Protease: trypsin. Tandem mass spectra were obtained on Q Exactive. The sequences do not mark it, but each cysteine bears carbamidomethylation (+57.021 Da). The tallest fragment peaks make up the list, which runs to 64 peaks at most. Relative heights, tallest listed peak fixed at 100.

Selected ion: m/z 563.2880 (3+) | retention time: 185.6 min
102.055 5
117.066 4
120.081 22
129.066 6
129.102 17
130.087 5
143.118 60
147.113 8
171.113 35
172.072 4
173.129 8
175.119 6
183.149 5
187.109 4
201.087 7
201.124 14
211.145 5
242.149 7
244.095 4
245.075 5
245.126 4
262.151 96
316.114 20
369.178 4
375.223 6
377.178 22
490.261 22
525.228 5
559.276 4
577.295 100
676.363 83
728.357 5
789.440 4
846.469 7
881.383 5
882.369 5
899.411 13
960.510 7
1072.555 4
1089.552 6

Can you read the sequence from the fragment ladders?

The precursor at m/z 563.2880 with charge 3+ has a neutral mass of 1686.842 Da.

The y series goes from the C-terminus, and its starting value is water plus a proton (19.018):
y1 175.119: +156.101 = R
y2 262.151: +87.032 = S
y3 377.178: +115.027 = D
y4 490.261: +113.083 = L/I
y5 577.295: +87.034 = S
y6 676.363: +99.068 = V
y7 789.440: +113.077 = L/I
y8 846.469: +57.029 = G
y9 960.510: +114.041 = N
y10 1089.552: +129.042 = E
From the end of the y ladder to the whole peptide (MH+): 598.30 = an unresolved gap

b ions read from the N-terminal end; the starting point is a proton (1.007):
b2 171.113: +170.106 = tentatively A + V, or G + L/I, order unknown
b3 242.149: +71.036 = A
b 899.411: +657.262 = an unresolved gap

Given the precursor mass, the b ion at 242.149 and the y ion at 1089.552 break bonds that are 357.16 apart: an unresolved gap

The steps fix <170.106>A<357.16>ENGLVSLDSR, where a mass stands for residues that they leave open. Mass does not tell L from I, so L stands for either.

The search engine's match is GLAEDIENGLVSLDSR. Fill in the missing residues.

- GL: calculated 170.106, observed 170.106
- EDI: calculated 357.154, observed 357.16
Peptide mass: 1686.842 Da (calculated).

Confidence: 0.99
What each peak is:
immonium E 102.055
a2 143.118
b2 171.113
internal NG 172.072
internal SL-CO 173.129
y1 175.119
internal VS 187.109
internal AE 201.087
internal SL 201.124
b3 242.149
internal EN 244.095
internal ED 245.075
y2-NH3 245.126
y2 262.151
internal AED 316.114
y3 377.178
y4 490.261
y5 577.295
y6 676.363
y7 789.440
y8 846.469
b9 899.411
y9 960.510
y10 1089.552